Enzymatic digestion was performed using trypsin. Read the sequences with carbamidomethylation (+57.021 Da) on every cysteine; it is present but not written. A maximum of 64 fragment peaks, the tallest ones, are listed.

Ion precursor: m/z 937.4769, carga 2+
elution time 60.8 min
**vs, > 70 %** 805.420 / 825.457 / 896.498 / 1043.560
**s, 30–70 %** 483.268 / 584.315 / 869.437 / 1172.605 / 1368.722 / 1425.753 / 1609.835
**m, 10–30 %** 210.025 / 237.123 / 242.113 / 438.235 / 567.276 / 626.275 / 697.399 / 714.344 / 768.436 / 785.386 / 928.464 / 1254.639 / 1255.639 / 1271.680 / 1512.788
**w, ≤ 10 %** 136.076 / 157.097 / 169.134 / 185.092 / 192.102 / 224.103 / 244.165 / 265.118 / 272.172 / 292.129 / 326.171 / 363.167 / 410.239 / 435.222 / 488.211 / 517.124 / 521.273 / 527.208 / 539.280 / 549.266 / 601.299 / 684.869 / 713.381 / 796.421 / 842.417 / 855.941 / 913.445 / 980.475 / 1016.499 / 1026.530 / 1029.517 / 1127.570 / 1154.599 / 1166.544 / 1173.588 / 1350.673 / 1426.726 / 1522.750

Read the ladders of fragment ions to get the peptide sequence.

For precursor m/z 937.4769 and charge 2+: neutral mass 1872.939 Da.

Series: y; read from: C-terminus; start: water plus a proton (19.018):
y2 272.172: +253.154 = a mass that would fit P + R
y4 483.268: +211.096 = a mass that would fit N + P
y5 584.315: +101.047 = T
y6 697.399: +113.084 = L/I
y7 768.436: +71.037 = A
y8 825.457: +57.021 = G
y9 896.498: +71.041 = A
y10 1043.560: +147.062 = F
y11 1172.605: +129.045 = E
y12 1271.680: +99.075 = V
y13 1368.722: +97.042 = P
y14 1425.753: +57.031 = G
y15 1512.788: +87.035 = S
y16 1609.835: +97.047 = P
The last y ion falls 264.11 short of MH+, which corresponds to a mass that would fit T + Y

Partial sequence: <264.11>PSGPVEFAGALT<211.096><253.154>. Read L as L or I.

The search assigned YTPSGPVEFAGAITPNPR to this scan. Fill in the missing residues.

The gap of 264.11 is YT, calculated 264.111.
The gap of 211.096 is PN, calculated 211.096.
The gap of 253.154 is PR, calculated 253.154.
Whole peptide: calculated 1872.937 Da, measured 1872.939.

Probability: 0.99
Labelled peaks: [(136.08, "Imm-Y"), (157.10, "internal PS-CO"), (185.09, "internal PS"), (224.10, "internal PSG-H2O"), (237.12, "a2+"), (242.11, "internal PSG"), (265.12, "b2+"), (272.17, "y2+"), (326.17, "internal PVE"), (438.24, "internal PSGPV"), (483.27, "y4+"), (488.21, "b5-H2O+"), (567.28, "internal PSGPVE"), (584.32, "y5+"), (601.30, "internal PVEFAG"), (684.87, "y13++"), (697.40, "y6+"), (713.38, "y14++"), (768.44, "y7+"), (796.42, "y16-H2O++"), (805.42, "y16++"), (825.46, "y8+"), (855.94, "y17++"), (896.50, "y9+"), (928.46, "p-H2O++"), (1026.53, "y10-NH3+"), (1043.56, "y10+"), (1154.60, "y11-H2O+"), (1172.61, "y11+"), (1254.64, "y12-NH3+"), (1271.68, "y12+"), (1368.72, "y13+"), (1425.75, "y14+"), (1512.79, "y15+"), (1609.84, "y16+")]